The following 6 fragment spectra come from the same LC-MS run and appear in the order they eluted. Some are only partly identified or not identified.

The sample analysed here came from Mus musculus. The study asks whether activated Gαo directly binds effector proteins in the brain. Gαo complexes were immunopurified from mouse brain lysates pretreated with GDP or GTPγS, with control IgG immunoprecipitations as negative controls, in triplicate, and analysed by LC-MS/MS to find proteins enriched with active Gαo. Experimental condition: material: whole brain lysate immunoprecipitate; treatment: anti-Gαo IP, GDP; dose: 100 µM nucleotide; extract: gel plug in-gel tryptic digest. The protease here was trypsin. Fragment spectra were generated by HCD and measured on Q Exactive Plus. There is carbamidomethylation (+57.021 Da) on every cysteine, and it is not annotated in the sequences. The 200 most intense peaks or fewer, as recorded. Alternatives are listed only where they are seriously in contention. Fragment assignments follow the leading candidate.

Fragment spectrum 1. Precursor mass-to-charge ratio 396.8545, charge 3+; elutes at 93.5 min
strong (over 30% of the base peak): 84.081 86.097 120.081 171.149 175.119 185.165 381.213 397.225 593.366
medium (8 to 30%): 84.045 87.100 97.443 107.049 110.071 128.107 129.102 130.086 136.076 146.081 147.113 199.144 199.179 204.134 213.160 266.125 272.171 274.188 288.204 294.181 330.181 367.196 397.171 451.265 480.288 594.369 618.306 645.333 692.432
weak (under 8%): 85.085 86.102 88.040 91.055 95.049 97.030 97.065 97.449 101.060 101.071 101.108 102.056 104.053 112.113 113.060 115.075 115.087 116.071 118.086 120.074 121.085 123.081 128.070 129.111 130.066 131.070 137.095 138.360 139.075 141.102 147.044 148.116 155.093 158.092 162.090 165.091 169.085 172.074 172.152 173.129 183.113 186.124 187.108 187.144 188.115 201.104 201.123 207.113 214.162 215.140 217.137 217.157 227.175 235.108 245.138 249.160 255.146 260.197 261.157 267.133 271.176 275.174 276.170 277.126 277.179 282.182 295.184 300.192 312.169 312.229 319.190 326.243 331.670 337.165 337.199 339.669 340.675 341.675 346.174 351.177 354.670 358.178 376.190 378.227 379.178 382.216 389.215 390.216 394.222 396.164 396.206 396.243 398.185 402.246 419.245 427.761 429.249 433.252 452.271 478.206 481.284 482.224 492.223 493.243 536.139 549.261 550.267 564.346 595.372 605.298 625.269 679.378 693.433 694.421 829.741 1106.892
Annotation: nothing assigned
Peptide: no reliable match

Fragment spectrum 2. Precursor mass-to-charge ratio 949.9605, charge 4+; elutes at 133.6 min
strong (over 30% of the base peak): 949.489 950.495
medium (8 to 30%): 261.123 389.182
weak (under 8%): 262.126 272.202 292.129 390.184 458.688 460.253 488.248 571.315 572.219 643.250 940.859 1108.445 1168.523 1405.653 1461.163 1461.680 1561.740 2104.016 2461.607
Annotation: nothing assigned
Peptide: unidentified

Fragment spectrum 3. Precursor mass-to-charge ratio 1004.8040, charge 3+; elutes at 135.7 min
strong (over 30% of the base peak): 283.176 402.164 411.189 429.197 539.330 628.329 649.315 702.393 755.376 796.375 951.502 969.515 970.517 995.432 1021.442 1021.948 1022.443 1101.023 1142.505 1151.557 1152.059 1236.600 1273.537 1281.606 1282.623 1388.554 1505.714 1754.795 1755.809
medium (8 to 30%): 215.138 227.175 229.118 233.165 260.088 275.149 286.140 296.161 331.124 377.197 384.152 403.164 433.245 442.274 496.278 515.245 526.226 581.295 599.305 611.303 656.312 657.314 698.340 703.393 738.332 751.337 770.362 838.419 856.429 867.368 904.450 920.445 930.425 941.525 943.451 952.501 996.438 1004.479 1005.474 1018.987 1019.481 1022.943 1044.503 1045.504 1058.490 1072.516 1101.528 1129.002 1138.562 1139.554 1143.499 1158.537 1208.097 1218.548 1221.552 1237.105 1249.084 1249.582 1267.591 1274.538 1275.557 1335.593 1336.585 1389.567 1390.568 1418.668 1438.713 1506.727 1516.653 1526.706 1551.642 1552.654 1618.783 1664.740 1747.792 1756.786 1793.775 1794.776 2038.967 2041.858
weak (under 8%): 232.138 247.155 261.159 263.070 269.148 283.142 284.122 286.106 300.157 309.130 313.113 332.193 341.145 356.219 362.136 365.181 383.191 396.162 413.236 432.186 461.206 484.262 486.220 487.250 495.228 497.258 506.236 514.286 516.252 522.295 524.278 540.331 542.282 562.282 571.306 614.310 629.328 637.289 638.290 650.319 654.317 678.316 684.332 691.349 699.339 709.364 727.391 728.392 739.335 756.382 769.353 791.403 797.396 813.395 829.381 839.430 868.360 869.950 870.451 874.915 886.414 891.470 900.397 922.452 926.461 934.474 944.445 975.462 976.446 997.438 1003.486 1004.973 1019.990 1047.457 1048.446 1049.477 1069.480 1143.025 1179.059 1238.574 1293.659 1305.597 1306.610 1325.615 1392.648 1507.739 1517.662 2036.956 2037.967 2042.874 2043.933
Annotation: nothing assigned
Peptide: unassigned
Seems to contain ions of: SGDAAIVDM(ox)VPGKPMCVESFSDYPPLGR (3+), giving b3 260.088, b4 331.124, b5 402.164, y4 442.274, b6 515.245, y5 539.330, b7 614.310, y6 702.393, y8 904.450, y11 1267.591, y15 1754.795, y18 2036.956

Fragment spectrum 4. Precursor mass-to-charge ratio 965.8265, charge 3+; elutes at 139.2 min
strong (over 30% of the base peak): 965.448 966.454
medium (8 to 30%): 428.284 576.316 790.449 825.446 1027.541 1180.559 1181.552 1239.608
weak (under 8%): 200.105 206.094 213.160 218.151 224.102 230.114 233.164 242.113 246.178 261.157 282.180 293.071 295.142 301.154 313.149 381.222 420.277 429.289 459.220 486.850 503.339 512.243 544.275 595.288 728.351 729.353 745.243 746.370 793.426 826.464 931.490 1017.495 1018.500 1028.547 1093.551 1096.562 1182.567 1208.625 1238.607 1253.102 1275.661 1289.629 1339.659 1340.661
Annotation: nothing assigned
Peptide: unknown

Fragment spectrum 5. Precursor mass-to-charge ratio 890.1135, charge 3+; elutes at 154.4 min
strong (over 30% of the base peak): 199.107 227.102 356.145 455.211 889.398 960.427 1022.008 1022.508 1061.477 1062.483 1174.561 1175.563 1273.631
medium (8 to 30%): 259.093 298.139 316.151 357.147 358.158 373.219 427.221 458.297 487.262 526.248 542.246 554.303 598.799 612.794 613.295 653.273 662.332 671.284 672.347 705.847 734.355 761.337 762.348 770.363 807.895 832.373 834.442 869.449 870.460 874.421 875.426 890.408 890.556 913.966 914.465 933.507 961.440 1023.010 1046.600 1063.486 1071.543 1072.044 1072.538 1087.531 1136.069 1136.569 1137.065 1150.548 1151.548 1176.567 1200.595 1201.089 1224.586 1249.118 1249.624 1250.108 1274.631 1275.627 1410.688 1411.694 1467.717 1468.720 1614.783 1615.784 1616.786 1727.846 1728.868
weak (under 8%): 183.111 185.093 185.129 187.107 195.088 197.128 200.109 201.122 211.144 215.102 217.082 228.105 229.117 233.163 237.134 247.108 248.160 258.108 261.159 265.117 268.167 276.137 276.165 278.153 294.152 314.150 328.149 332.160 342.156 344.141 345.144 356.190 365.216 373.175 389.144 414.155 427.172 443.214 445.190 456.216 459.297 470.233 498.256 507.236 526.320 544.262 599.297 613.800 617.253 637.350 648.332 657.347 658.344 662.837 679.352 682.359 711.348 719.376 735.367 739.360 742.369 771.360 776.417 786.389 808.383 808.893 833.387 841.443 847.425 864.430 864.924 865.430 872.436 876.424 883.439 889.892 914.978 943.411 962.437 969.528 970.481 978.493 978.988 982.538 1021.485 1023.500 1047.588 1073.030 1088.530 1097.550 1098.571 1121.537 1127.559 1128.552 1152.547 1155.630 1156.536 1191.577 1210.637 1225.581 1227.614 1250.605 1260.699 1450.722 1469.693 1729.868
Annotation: nothing assigned
Peptide: no peptide assigned

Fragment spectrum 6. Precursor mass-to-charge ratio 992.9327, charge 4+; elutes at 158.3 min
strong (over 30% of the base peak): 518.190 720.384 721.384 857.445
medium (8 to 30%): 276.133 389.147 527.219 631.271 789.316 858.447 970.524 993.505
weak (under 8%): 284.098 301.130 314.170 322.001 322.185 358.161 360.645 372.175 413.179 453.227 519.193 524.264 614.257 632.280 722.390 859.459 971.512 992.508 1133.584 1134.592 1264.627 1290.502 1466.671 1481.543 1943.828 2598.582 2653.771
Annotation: nothing assigned
Peptide: not identified